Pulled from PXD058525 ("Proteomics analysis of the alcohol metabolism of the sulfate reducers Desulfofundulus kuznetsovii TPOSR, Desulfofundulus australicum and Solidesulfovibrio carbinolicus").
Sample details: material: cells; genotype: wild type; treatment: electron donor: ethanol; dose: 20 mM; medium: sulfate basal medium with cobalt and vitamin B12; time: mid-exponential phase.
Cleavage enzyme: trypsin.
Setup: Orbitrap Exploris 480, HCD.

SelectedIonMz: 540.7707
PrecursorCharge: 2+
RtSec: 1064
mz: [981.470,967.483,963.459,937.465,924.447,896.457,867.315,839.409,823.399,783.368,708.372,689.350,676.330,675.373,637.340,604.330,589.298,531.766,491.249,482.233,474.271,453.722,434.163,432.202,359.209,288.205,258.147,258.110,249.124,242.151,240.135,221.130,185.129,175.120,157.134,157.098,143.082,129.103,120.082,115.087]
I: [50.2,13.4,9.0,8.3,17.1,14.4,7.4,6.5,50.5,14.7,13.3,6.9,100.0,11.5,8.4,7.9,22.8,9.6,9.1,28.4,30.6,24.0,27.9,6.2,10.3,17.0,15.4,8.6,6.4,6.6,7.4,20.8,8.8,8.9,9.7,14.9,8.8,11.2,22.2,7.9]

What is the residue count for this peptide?
Length: 10 residues.

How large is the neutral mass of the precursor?
It comes to 1079.527 Da, via (m/z − 1.00728) × 2.

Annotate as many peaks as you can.
676.330: y6 | 823.399: y7 | 981.470: y9 | 474.271: y4 | 482.233: y9-H2O²⁺ | 453.722: y8-H2O²⁺ | 589.298: y5 | 120.082: Imm-F | 221.130: internal TF-CO | 924.447: y8 | 288.205: y2 | 258.147: b3 | 157.098: b2 | 129.103: a2 | 531.766: prec-H2O²⁺ | 963.459: y9-H2O | 175.120: y1 | 240.135: b3-H2O | 249.124: internal TF

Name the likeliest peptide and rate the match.
VGTFSDGEIR, probability 0.99
Another precursor seems to contribute: AADFAISGEAK (2+, m/z 540.27): 143.082: b2 | 258.110: b3 | 491.249: y5 | 604.330: y6 | 675.373: y7 | 937.465: y9